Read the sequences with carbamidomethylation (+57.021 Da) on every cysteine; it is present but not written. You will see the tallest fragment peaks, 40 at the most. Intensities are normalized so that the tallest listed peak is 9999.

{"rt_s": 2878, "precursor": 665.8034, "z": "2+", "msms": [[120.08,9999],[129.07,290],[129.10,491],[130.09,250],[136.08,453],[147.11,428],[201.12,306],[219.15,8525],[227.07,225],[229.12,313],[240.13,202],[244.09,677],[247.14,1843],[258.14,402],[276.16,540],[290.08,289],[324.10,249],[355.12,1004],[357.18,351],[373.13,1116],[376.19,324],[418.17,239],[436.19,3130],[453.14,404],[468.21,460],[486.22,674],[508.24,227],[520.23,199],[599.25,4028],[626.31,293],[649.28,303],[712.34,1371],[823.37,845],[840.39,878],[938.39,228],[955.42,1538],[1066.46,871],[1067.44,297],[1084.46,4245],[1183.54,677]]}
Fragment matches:
| m/z | ion |
|---|---|
| 147.11 | y1+ |
| 276.16 | y2+ |
| 436.19 | y3+ |
| 599.25 | y4+ |
| 712.34 | y5+ |
| 840.39 | y6+ |
| 955.42 | y7+ |
| 1084.46 | y8+ |
| 1183.54 | y9+ |
| 247.14 | b2+ |
| 376.19 | b3+ |
| 129.10 | y1-H2O+ |
| 130.09 | y1-NH3+ |
| 258.14 | y2-H2O+ |
| 418.17 | y3-H2O+ |
| 823.37 | y6-NH3+ |
| 938.39 | y7-NH3+ |
| 1066.46 | y8-H2O+ |
| 1067.44 | y8-NH3+ |
| 219.15 | a2+ |
| 201.12 | int(VE-CO) |
| 229.12 | int(VE) |
| 244.09 | int(DQ) |
| 290.08 | int(CE) |
| 324.10 | int(YC) |
| 355.12 | int(EDQ-H2O) |
| 357.18 | int(DQI) |
| 373.13 | int(EDQ) |
| 453.14 | int(YCE) |
| 486.22 | int(EDQI) |
| 120.08 | immonium F |
| 136.08 | immonium Y |
Top candidate: FVEDQIYCEK
Confidence: 0.99
Monoisotopic mass: 1329.5911 Da | Intensity explained: 96% | Protein: PDZ and LIM domain protein 1 (PDLIM1, O00151) | Precursor neutral mass: 1329.592 Da | Termini: one end was not made by the enzyme | Stretches of unproven order: none

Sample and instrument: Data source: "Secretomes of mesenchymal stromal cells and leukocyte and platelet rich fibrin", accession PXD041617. The sample is from Homo sapiens. Experimental condition: material: L-PRF conditioned medium; extract: conditioned medium, 3 kDa ultrafiltration. Digestion of the proteins employed trypsin. Measured on LTQ Orbitrap Elite (HCD).